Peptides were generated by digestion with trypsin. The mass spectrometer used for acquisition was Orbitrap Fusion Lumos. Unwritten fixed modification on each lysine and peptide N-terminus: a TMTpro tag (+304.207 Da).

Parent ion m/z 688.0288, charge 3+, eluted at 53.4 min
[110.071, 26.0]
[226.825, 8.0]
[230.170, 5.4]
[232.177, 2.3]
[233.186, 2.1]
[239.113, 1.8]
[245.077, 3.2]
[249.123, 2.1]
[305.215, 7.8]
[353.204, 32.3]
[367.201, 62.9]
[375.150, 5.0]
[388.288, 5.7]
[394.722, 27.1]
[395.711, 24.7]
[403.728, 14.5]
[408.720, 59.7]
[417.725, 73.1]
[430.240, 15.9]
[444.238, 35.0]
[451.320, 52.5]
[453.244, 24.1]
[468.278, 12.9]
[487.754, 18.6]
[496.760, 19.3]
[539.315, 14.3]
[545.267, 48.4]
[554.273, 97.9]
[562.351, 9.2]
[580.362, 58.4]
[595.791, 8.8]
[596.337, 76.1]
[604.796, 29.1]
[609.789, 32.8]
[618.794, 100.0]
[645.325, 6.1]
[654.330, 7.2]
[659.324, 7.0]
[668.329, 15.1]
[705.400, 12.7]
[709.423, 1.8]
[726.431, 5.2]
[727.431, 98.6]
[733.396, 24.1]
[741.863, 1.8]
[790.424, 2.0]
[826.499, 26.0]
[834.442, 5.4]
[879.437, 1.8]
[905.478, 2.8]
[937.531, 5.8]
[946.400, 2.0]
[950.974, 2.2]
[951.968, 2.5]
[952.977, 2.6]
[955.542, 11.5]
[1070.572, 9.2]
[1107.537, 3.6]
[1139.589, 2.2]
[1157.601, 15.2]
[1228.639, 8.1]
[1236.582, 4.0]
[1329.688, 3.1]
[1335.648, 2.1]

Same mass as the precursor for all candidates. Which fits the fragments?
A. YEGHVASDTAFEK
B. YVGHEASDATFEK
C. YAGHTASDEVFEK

Answer: C

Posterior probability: 99%
Assigned peaks: imm(H) 110.071 | int HT 239.113 | int DE 245.077 | intact tag 305.215 | b4(2+) 367.201 | int TASD 375.150 | b5-18(2+) 408.720 | b5(2+) 417.725 | b6-18(2+) 444.238 | y1 451.320 | b6(2+) 453.244 | b1 468.278 | b7-18(2+) 487.754 | b7(2+) 496.760 | b2 539.315 | b8-18(2+) 545.267 | b8(2+) 554.273 | y2-18 562.351 | y2 580.362 | b3 596.337 | b9-18(2+) 609.789 | b9(2+) 618.794 | b10-18(2+) 659.324 | b10(2+) 668.329 | a4 705.400 | y3-18 709.423 | y3 727.431 | b4 733.396 | b11(2+) 741.863 | y4 826.499 | b5 834.442 | b6 905.478 | y5-18 937.531 | y5 955.542 | y6 1070.572 | b8 1107.537 | y7-18 1139.589 | y7 1157.601 | y8 1228.639 | b9 1236.582 | y9 1329.688 | b10 1335.648